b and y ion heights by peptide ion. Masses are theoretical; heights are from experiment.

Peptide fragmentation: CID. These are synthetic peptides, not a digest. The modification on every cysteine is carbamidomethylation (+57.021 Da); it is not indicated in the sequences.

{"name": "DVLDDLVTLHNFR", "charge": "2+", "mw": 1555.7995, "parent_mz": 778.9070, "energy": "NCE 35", "peaks": [[322.187,6,"y2"],[328.187,5,"b3"],[394.214,1,"y6^2"],[436.230,23,"y3"],[443.214,11,"b4"],[500.290,6,"y8^2"],[557.804,32,"y9^2"],[558.241,32,"b5"],[573.289,80,"y4"],[615.317,21,"y10^2"],[671.325,60,"b6"],[671.859,60,"y11^2"],[686.373,29,"y5"],[721.394,14,"y12^2"],[770.393,64,"b7"],[787.421,100,"y6"],[871.441,6,"b8"],[886.489,56,"y7"],[984.525,6,"b9"],[999.573,29,"y8"],[1114.600,16,"y9"],[1121.584,18,"b10"],[1229.627,18,"y10"],[1235.627,6,"b11"],[1342.711,5,"y11"],[1382.695,5,"b12"]]}

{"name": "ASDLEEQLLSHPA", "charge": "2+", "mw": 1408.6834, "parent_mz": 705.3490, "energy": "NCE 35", "peaks": [[274.103,6,"b3"],[319.187,1,"y6^2"],[324.167,29,"y3"],[383.216,1,"y7^2"],[387.187,6,"b4"],[411.199,77,"y4"],[512.259,1,"y9^2"],[516.230,16,"b5"],[524.283,93,"y5"],[568.801,6,"y10^2"],[612.299,15,"b11^2"],[626.314,6,"y11^2"],[637.367,32,"y6"],[645.273,11,"b6"],[660.825,41,"b12^2"],[669.830,13,"y12^2"],[765.425,20,"y7"],[773.331,17,"b7"],[886.415,72,"b8"],[894.468,40,"y8"],[999.499,100,"b9"],[1023.511,30,"y9"],[1086.531,41,"b10"],[1136.595,5,"y10"],[1223.590,88,"b11"],[1251.622,2,"y11"],[1320.643,1,"b12"],[1338.654,1,"y12"]]}

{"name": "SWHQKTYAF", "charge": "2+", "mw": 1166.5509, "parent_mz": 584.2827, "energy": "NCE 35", "peaks": [[166.086,1,"y1"],[237.123,9,"y2"],[270.122,1,"b4^2"],[274.119,5,"b2"],[334.169,1,"b5^2"],[379.198,1,"y6^2"],[384.693,1,"b6^2"],[400.187,1,"y3"],[411.178,12,"b3"],[447.727,100,"y7^2"],[466.225,8,"b7^2"],[501.743,53,"b8^2"],[539.236,7,"b4"],[540.767,5,"y8^2"],[629.329,8,"y5"],[667.331,4,"b5"],[757.388,16,"y6"],[768.379,2,"b6"],[894.447,16,"y7"],[931.442,7,"b7"],[1002.479,6,"b8"]]}

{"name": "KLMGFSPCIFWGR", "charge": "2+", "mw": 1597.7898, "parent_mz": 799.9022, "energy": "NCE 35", "peaks": [[232.140,2,"y2"],[242.186,2,"b2"],[332.678,1,"b6^2"],[373.227,7,"b3"],[381.204,1,"b7^2"],[418.220,10,"y3"],[419.705,3,"y6^2"],[430.248,4,"b4"],[461.220,1,"b8^2"],[468.231,6,"y7^2"],[511.747,3,"y8^2"],[565.288,28,"y4"],[577.317,24,"b5"],[585.282,2,"y9^2"],[591.296,1,"b10^2"],[613.792,1,"y10^2"],[664.349,42,"b6"],[678.372,7,"y5"],[679.313,8,"y11^2"],[684.336,3,"b11^2"],[712.846,2,"b12^2"],[735.855,11,"y12^2"],[761.401,3,"b7"],[838.403,4,"y6"],[921.432,2,"b8"],[935.456,100,"y7"],[1022.488,87,"y8"],[1034.516,12,"b9"],[1169.556,22,"y9"],[1181.585,9,"b10"],[1226.578,58,"y10"],[1357.618,53,"y11"],[1367.664,7,"b11"],[1424.685,3,"b12"],[1470.702,19,"y12"]]}

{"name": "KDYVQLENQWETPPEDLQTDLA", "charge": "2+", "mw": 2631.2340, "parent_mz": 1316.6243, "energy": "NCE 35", "peaks": [[407.193,1,"b3"],[419.214,1,"y4"],[506.261,1,"b4"],[547.272,1,"y5"],[634.320,1,"b5"],[660.356,1,"y6"],[747.404,3,"b6"],[767.862,1,"b12^2"],[775.383,1,"y7"],[816.389,1,"b13^2"],[876.446,6,"b7"],[904.426,1,"y8"],[929.436,1,"b15^2"],[986.950,1,"b16^2"],[990.489,3,"b8"],[1001.479,3,"y9"],[1043.492,1,"b17^2"],[1098.531,100,"y10"],[1107.521,2,"b18^2"],[1118.548,9,"b9"],[1158.045,1,"b19^2"],[1199.579,21,"y11"],[1215.558,5,"b20^2"],[1272.100,7,"b21^2"],[1304.627,5,"b10"]]}

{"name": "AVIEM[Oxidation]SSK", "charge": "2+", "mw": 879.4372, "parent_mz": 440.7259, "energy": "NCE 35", "peaks": [[147.113,4,"y1"],[171.113,24,"b2"],[234.145,2,"y2"],[284.197,8,"b3"],[299.131,1,"y5^2"],[321.177,2,"y3"],[355.673,48,"y6^2"],[405.207,7,"y7^2"],[413.239,9,"b4"],[468.212,6,"y4"],[560.275,4,"b5"],[597.255,27,"y5"],[647.307,2,"b6"],[710.339,100,"y6"],[734.339,4,"b7"],[809.407,1,"y7"]]}

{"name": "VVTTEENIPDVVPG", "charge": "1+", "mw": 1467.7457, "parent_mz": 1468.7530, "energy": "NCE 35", "peaks": [[486.256,1,"y5"],[583.309,3,"y6"],[659.325,1,"b6"],[696.393,1,"y7"],[773.368,1,"b7"],[810.436,1,"y8"],[886.452,29,"b8"],[939.478,1,"y9"],[983.504,1,"b9"],[1068.521,1,"y10"],[1098.531,2,"b10"],[1169.568,1,"y11"],[1197.600,25,"b11"],[1270.616,1,"y12"],[1296.668,100,"b12"],[1369.685,1,"y13"],[1393.721,1,"b13"]]}

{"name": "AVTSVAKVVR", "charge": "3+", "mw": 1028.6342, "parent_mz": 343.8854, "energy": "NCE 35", "peaks": [[171.113,7,"b2"],[175.119,7,"y1"],[187.132,2,"y3^2"],[251.179,1,"y4^2"],[272.160,3,"b3"],[274.187,1,"y2"],[329.200,6,"b7^2"],[336.232,94,"y6^2"],[359.193,100,"b4"],[373.256,5,"y3"],[379.748,2,"y7^2"],[428.269,2,"b9^2"],[430.272,69,"y8^2"],[458.261,9,"b5"],[479.806,4,"y9^2"],[501.351,1,"y4"],[529.298,1,"b6"],[572.388,2,"y5"],[657.393,1,"b7"],[671.456,2,"y6"]]}

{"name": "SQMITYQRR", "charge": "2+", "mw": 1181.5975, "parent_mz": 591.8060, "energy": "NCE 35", "peaks": [[175.119,21,"y1"],[216.098,100,"b2"],[311.675,5,"y4^2"],[331.220,5,"y2"],[347.138,83,"b3"],[362.198,12,"y5^2"],[418.741,17,"y6^2"],[459.279,11,"y3"],[460.222,15,"b4"],[484.261,29,"y7^2"],[504.750,2,"b8^2"],[548.290,20,"y8^2"],[561.270,27,"b5"],[622.342,14,"y4"],[723.390,33,"y5"],[724.333,13,"b6"],[836.474,13,"y6"],[852.392,3,"b7"],[967.514,10,"y7"],[1008.493,79,"b8"]]}

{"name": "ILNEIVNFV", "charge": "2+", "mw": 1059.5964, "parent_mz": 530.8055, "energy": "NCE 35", "peaks": [[227.175,10,"b2"],[265.155,14,"y2"],[341.218,7,"b3"],[379.198,72,"y3"],[470.261,15,"b4"],[478.266,58,"y4"],[583.345,50,"b5"],[591.350,5,"y5"],[682.413,100,"b6"],[720.393,3,"y6"],[796.456,19,"b7"],[834.436,3,"y7"],[943.525,26,"b8"],[947.520,1,"y8"]]}

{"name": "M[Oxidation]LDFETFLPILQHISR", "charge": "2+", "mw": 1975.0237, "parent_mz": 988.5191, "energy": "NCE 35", "peaks": [[375.235,3,"y3"],[376.154,5,"b3"],[482.290,1,"y8^2"],[512.294,6,"y4"],[523.222,2,"b4"],[538.832,1,"y9^2"],[612.367,1,"y10^2"],[640.353,7,"y5"],[652.265,5,"b5"],[662.890,1,"y11^2"],[753.312,18,"b6"],[753.437,18,"y6"],[800.946,16,"y13^2"],[801.405,16,"b13^2"],[857.947,4,"b14^2"],[858.459,10,"y14^2"],[866.521,5,"y7"],[900.381,10,"b7"],[901.463,5,"b15^2"],[915.001,4,"y15^2"],[963.573,100,"y8"],[1013.465,13,"b8"],[1076.657,28,"y9"],[1110.518,3,"b9"],[1223.602,14,"b10"],[1223.726,14,"y10"],[1324.774,12,"y11"],[1336.686,2,"b11"],[1453.816,6,"y12"],[1464.744,4,"b12"],[1600.885,2,"y13"],[1601.803,1,"b13"],[1714.887,3,"b14"],[1715.911,2,"y14"]]}